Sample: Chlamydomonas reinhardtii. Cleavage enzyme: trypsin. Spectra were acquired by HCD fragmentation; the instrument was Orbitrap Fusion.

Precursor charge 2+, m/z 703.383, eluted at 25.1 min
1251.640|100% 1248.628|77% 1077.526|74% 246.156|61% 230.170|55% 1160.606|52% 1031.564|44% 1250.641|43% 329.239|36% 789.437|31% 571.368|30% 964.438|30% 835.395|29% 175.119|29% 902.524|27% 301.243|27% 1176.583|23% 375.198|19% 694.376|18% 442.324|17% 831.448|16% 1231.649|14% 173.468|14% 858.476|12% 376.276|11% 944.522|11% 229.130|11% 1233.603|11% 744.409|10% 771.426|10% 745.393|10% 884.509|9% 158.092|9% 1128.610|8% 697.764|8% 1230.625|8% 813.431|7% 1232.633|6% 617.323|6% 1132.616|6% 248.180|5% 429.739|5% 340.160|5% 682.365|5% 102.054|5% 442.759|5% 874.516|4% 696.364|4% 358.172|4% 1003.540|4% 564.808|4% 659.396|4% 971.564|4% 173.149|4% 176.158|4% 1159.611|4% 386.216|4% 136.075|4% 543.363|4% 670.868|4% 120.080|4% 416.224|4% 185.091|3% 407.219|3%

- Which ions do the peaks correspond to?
  y1 = 175.12, y2 = 246.16, y3 = 375.20, y5 = 617.32, y7 = 835.40, y8 = 964.44, y9 = 1077.53, b1 = 329.24, b2 = 442.32, b3 = 571.37, b5 = 789.44, b6 = 902.52, b7 = 1031.56, b8 = 1160.61, b9 = 1231.65, y1-NH3 = 158.09, y2-NH3 = 229.13, y3-NH3 = 358.17, b5-H2O = 771.43, b6-H2O = 884.51, a1 = 301.24, a3 = 543.36, a8 = 1132.62, prec-H2O++ = 694.38, immonium E = 102.05, tag ion = 230.17

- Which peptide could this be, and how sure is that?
  [+229.1629]-VLEMSLEEAR
Assignment confidence: almost certain, 99%
Could also be: -

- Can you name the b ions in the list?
  b1, b2, b3, b5, b6, b7, b8 and b9.

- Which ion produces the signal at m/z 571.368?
  m/z 571.368 represents b3, namely the first 3 residues (VLE), charge 1+.

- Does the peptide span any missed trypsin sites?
  Missed sites: 0.

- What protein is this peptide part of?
  Clp R domain-containing protein (CHLRE_43g760497v5, A0A2K3CMT5), residues 160 to 169.